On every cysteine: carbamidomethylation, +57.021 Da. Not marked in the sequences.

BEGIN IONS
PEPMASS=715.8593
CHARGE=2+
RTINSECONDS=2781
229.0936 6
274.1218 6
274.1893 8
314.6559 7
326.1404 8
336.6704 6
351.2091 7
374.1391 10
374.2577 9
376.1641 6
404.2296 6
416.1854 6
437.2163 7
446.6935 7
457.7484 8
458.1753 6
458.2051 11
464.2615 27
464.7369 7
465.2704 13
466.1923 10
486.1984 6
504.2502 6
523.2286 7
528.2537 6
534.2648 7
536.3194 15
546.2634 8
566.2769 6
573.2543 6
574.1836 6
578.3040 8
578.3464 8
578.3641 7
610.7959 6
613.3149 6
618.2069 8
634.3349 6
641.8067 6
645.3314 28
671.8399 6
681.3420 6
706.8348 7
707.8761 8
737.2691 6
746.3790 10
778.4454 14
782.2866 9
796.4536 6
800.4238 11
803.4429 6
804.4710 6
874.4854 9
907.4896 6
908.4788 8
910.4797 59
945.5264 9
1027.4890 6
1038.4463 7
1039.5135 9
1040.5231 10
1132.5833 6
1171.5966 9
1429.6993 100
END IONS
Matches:
* APDAMAAAEMALIR	toss-up
Neutral mass: 1429.704 Da
Peak labels:
| m/z | ion |
|---|---|
| 458.2051 | a5+ |
| 464.2615 | y9-H2O++ |
| 486.1984 | b5+ |
| 671.8399 | y13-NH3++ |
| 803.4429 | y7+ |
| 874.4854 | y8+ |
| 945.5264 | y9+ |

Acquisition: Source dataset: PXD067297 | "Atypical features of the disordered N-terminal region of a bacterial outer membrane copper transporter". Organism(s): Caulobacter vibrioides NA1000. Sample conditions: strain: NA1000; medium: PYE. Cleaved with trypsin. The measurements were made on timsTOF Pro.